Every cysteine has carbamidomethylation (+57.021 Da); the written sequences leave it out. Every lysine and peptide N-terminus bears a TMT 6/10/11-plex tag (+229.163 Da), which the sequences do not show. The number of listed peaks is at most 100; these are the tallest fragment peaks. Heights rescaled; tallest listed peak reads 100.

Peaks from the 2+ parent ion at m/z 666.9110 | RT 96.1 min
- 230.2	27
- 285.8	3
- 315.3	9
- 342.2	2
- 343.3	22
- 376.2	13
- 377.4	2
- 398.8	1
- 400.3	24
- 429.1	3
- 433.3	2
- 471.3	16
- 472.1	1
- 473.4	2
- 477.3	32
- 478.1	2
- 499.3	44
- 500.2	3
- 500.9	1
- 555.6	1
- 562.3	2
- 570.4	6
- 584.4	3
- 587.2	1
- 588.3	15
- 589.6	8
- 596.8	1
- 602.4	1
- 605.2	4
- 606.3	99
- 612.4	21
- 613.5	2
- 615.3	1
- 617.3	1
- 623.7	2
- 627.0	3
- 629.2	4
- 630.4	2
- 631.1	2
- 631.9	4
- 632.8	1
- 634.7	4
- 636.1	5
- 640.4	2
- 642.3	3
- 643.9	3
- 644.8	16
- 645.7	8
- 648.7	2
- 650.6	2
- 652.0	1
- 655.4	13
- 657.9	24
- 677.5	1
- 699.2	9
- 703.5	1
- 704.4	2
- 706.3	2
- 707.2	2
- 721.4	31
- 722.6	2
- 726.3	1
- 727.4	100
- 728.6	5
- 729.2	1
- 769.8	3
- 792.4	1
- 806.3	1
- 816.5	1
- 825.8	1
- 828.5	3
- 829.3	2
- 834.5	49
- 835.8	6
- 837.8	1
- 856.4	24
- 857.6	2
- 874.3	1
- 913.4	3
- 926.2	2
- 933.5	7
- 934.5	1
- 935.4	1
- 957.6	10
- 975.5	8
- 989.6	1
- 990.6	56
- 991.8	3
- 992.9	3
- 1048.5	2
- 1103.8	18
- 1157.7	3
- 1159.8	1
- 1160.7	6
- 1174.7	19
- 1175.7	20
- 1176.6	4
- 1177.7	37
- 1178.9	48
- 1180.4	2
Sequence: LGVLDETK
Estimated probability: 0.99
Modified residues: only the fixed ones; Formula: C54[13C]8H107N11[15N]2O18; Share of listed intensity explained: 63%; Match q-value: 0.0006; Protein's organism: Paratrimastix pyriformis; Order not fixed by the main ion series: none
Fragment matches:
| m/z | ion |
|---|---|
| 315.3 | a1 |
| 343.3 | b1 |
| 376.2 | y1 |
| 377.4 | y1 isotope |
| 400.3 | b2 |
| 471.3 | a3 |
| 477.3 | y2 |
| 478.1 | y2 isotope |
| 499.3 | b3 |
| 500.2 | b3 isotope |
| 584.4 | a4 |
| 588.3 | y3-H2O |
| 606.3 | y3 |
| 612.4 | b4 |
| 613.5 | b4 isotope |
| 657.9 | parent-H2O++ |
| 721.4 | y4 |
| 722.6 | y4 isotope |
| 727.4 | b5 |
| 728.6 | b5 isotope |
| 828.5 | a6 |
| 834.5 | y5 |
| 856.4 | b6 |
| 857.6 | b6 isotope |
| 933.5 | y6 |
| 934.5 | y6 isotope |
| 957.6 | b7 |
| 990.6 | y7 |
| 991.8 | y7 isotope |

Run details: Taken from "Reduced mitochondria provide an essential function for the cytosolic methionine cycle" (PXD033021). Origin (species): Paratrimastix pyriformis. Sample conditions: material: cells; tmt channels: differential centrifugation subcellular fractions (LOPIT). Digestion enzyme: trypsin. How were the spectra acquired? On Orbitrap Fusion, using CID. Fragments were measured at unit resolution, so match them within 0.5 m/z.